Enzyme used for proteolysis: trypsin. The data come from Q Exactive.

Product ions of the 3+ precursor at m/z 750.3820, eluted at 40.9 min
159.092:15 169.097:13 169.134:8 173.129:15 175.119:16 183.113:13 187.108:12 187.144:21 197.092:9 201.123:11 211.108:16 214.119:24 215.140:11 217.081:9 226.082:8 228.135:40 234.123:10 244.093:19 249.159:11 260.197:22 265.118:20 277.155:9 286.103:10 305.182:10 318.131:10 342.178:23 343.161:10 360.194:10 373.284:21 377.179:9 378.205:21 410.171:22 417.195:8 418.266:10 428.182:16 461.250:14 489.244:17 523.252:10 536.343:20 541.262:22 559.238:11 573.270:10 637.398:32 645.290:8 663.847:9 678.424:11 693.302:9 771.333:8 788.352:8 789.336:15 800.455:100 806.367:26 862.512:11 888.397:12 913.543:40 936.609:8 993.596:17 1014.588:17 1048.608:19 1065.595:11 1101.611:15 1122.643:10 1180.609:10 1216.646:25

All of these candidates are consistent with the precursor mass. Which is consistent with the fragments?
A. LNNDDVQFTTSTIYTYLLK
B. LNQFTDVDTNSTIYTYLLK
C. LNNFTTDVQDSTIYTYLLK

C fits best. b and y ions that find a matching peak: 11 for A, 10 for B and 14 for C.

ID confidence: confident
Peak identities:
| m/z | ion |
|---|---|
| 800.455 | y6+ |
| 913.543 | y7+ |
| 228.135 | b2+ |
| 637.398 | y5+ |
| 806.367 | b7+ |
| 1216.646 | y10+ |
| 342.178 | b3+ |
| 410.171 | int YTY-H2O |
| 260.197 | y2+ |
| 541.262 | int IYTY |
| 373.284 | y3+ |
| 378.205 | int TIY |
| 187.144 | y3++ |
| 536.343 | y4+ |
| 265.118 | int YT |
| 244.093 | int QD |
| 1014.588 | y8+ |
| 489.244 | b4+ |
| 211.108 | b2-NH3+ |
| 428.182 | int YTY |
| 789.336 | b7-NH3+ |
| 1101.611 | y9+ |
| 461.250 | a4+ |
| 888.397 | b8-NH3+ |
| 249.159 | int IY-CO |
| 215.140 | int TI |
| 343.161 | int DVQ |
| 318.131 | int TTD |
| 360.194 | int TIY-H2O |
| 573.270 | b5-NH3+ |
| 663.847 | y11-H2O++ |
| 217.081 | int TD |
| 277.155 | int IY |
| 788.352 | b7-H2O+ |